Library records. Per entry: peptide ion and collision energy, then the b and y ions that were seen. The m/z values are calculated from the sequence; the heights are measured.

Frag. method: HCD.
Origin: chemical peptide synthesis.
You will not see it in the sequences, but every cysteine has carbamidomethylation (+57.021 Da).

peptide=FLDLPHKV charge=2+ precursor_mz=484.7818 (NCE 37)
118.086 1 y1
240.650 1 y4++
246.181 58 y2
261.160 25 b2
297.192 1 y5++
376.187 33 b3
383.240 52 y3
411.248 2 y7++
480.293 100 y4
593.377 18 y5
708.404 30 y6
821.488 11 y7

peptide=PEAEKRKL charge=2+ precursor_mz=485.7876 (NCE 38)
227.103 42 b2
298.140 12 b3
372.740 12 y6++
416.298 8 y3
544.393 48 y4
673.436 19 y5
744.473 100 y6
873.515 82 y7

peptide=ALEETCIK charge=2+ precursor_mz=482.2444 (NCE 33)
147.113 23 y1
185.128 29 b2
260.197 15 y2
314.171 2 b3
420.228 22 y3
446.726 2 y7++
521.275 39 y4
650.318 40 y5
779.360 100 y6
892.444 6 y7

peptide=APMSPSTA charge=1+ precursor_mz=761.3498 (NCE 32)
169.097 21 b2
191.103 15 y2
278.135 8 y3
300.138 17 b3
375.187 100 y4
387.170 53 b4
462.219 36 y5
571.254 5 b6
672.302 8 b7
690.313 21 y7

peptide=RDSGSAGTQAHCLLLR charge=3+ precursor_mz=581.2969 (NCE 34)
175.119 54 y1
272.135 5 b2
288.203 13 y2
316.143 8 b7++
366.667 13 b8++
401.287 14 y3
406.234 63 y6++
430.696 6 b9++
441.753 12 y7++
466.215 8 b10++
503.221 18 b5
505.782 4 y8++
514.371 28 y4
534.745 13 b11++
556.306 4 y9++
574.258 24 b6
584.816 5 y10++
614.760 20 b12++
620.335 5 y11++
631.279 43 b7
671.302 20 b13++
674.402 100 y5
727.844 15 b14++
732.327 27 b8
735.878 5 y14++
784.386 8 b15++
793.391 4 y15++
811.461 70 y6
860.386 22 b9
882.498 42 y7
931.423 41 b10
1010.556 12 y8
1068.482 3 b11
1168.625 4 y10

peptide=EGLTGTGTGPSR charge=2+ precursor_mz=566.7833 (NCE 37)
175.119 9 y1
187.071 43 b2
262.151 2 y2
300.155 8 b3
338.175 2 y7++
359.204 11 y3
401.203 3 b4
416.225 31 y4
517.273 17 y5
574.294 59 y6
675.342 35 y7
732.363 100 y8
833.411 79 y9
946.495 4 y10
1003.517 2 y11

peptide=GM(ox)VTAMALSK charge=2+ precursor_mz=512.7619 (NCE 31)
147.113 18 y1
205.064 96 b2
234.145 30 y2
304.133 15 b3
347.229 16 y3
405.180 3 b4
418.266 17 y4
476.217 2 b5
484.251 6 y9++
549.307 17 y5
620.344 37 y6
721.391 91 y7
791.379 23 b8
820.460 100 y8

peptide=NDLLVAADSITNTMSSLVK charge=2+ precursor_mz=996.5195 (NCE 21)
147.113 8 y1
230.077 5 b2
246.181 9 y2
343.161 42 b3
359.265 4 y3
446.297 4 y4
456.245 51 b4
533.329 8 y5
555.314 43 b5
626.351 21 b6
664.370 5 y6
697.388 14 b7
765.417 4 y7
812.415 14 b8
825.443 7 y16++
879.460 16 y8
899.447 4 b9
980.508 42 y9
1012.531 3 b10
1093.592 14 y10
1113.579 6 b11
1180.624 22 y11
1295.651 45 y12
1328.669 4 b13
1366.688 52 y13
1437.725 100 y14
1536.794 47 y15
1649.878 11 y16
1746.858 3 b17

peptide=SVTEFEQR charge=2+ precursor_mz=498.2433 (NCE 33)
175.119 22 y1
187.108 23 b2
288.155 4 b3
303.178 20 y2
432.220 13 y3
579.289 54 y4
708.331 27 y5
809.379 100 y6